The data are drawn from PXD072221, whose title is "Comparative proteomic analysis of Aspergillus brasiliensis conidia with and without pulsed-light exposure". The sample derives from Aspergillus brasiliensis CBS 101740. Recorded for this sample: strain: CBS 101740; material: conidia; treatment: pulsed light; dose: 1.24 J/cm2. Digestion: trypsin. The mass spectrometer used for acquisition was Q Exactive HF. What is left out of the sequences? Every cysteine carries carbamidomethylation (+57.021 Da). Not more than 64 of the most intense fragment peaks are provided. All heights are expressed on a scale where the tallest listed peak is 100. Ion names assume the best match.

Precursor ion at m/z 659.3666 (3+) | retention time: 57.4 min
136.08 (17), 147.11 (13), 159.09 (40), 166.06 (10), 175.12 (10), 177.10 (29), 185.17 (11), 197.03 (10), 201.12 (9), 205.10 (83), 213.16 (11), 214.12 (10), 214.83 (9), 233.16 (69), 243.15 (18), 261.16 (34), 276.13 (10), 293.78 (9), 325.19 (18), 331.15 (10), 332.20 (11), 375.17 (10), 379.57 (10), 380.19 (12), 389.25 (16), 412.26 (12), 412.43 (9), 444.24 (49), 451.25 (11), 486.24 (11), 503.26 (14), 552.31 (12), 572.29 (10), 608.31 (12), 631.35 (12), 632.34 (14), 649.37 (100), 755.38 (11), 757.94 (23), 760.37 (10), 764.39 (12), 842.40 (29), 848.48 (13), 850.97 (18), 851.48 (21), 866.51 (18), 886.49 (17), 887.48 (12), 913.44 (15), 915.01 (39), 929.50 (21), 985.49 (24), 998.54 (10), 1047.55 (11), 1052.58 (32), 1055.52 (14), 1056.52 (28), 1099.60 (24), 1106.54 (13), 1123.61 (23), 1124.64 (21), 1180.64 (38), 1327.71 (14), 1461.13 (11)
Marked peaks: imm. Y 136.08, y1 147.11, imm. W 159.09, a2 177.10, b2 205.10, NK internal 243.15, b3 276.13, y5++ 325.19, PYN internal 375.17, y3 389.25, PYNK internal 503.26, y4 552.31, y5-NH3 632.34, y5 649.37, y13++ 757.94, y6 764.39, y14++ 850.97, y14++ isotope 851.48, y15++ 886.49, y16++ 915.01, b8 929.50, b10 1099.60, b12 1327.71
Rank 1: FGAWTRPLLGLDPYNKK (0.98)
Modified residues: none | Formula: C94H142N24O23 | Calculated monoisotopic mass: 1975.0680 Da | Precursor mass error: +5.1 ppm | Share of listed intensity explained: 46% | Organism: Aspergillus brasiliensis | Observed mass: 1975.078 Da | Residues whose order the peaks leave open: T5-L8, L9-G10, N15-K16